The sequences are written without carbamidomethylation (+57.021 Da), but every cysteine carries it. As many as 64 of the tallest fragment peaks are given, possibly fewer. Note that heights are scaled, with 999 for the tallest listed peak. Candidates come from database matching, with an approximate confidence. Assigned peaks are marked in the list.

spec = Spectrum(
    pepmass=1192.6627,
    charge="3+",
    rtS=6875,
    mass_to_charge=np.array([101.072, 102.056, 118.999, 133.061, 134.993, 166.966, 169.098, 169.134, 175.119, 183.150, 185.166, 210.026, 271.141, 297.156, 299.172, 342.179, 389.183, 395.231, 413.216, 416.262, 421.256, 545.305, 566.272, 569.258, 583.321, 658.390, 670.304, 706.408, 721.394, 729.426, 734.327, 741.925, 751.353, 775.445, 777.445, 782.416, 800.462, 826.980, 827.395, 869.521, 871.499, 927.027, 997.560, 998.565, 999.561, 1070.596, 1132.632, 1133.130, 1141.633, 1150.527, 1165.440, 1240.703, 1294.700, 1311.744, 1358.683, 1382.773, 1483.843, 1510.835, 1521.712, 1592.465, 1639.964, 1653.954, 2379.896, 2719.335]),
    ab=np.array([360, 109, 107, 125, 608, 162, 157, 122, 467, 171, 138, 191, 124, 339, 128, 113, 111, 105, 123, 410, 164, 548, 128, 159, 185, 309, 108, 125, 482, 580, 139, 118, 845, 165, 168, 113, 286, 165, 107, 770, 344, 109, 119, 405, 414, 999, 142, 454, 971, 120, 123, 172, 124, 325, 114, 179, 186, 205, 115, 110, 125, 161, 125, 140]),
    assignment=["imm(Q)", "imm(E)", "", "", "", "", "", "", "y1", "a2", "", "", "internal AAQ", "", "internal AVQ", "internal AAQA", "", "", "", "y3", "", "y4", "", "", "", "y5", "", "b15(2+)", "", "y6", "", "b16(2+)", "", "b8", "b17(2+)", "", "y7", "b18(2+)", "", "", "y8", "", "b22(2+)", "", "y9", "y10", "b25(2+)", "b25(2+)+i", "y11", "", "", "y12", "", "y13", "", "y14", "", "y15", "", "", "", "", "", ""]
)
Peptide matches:
* LPVSLAGHPVVAAQAAAVQAAAAQAAVAAQAAALEQLR picked at isotope +1 0.60
* LPVSLAGHPVVAAQAAAVQ[Deamidated]AAAAQAAVAAQAAALEQLR 0.25

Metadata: The specimen is from Homo sapiens. Experimental condition: strain: U2OS; material: cells; method: Q Exactive HF. The proteins were cleaved with trypsin. Dissociation method: HCD.